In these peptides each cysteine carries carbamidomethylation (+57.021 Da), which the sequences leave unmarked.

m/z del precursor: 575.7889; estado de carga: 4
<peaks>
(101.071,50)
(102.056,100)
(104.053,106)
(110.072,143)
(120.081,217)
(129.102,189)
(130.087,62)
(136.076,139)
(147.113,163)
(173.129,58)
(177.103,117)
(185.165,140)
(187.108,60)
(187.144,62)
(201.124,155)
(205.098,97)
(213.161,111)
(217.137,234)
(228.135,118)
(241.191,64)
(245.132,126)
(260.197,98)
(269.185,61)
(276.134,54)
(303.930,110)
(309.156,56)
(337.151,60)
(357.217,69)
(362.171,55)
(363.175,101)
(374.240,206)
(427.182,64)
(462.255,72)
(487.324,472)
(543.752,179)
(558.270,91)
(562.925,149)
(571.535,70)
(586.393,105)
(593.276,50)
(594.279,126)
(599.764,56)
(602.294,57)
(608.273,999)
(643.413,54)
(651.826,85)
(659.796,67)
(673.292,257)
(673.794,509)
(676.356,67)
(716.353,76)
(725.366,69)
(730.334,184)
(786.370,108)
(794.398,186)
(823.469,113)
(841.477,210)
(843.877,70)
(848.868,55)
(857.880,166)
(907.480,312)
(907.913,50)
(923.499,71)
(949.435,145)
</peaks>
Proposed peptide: TREGNDLYHEMIE[Dehydrated]SGVINLK
Conf.: toss-up
Next best: TREGNDLYHEMIES[Dehydrated]GVINLK (toss-up)
Positional isomers that this scan does not fully resolve.
Protein match: ATP synthase F(1) complex catalytic subunit beta, mitochondrial (Atp5f1b, P56480)
Protein positions: 240-259
Taxon: Mus musculus
Neutral mass: 2299.126 Da
Peak labels (first sequence): 102.056 -> imm E, 104.053 -> imm M, 110.072 -> imm H, 129.102 -> y1-H2O, 130.087 -> y1-NH3, 136.076 -> imm Y, 147.113 -> y1, 185.165 -> int(VI-CO), 213.161 -> int(VI), 217.137 -> int(MI-CO), 228.135 -> int(IN), 245.132 -> int(MI), 260.197 -> y2, 337.151 -> b6²⁺, 357.217 -> y3-NH3, 374.240 -> y3, 487.324 -> y4, 543.752 -> b9²⁺, 571.535 -> prec-NH3⁴⁺, 586.393 -> y5, 599.764 -> b10-NH3²⁺, 608.273 -> b10²⁺, 643.413 -> y6, 673.292 -> b6, 673.794 -> b11²⁺, 676.356 -> y12²⁺, 730.334 -> b12²⁺, 786.370 -> b7, 823.469 -> y8-H2O, 841.477 -> y8, 848.868 -> b15-H2O²⁺, 857.880 -> b15²⁺, 949.435 -> b8

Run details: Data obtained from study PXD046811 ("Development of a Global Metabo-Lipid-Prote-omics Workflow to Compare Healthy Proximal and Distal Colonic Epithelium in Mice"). Sample source (organism): Mus musculus. Recorded for this sample: genotype: wild type; health: healthy. Protease used: trypsin. Spectra were recorded on Q Exactive HF-X using HCD fragmentation.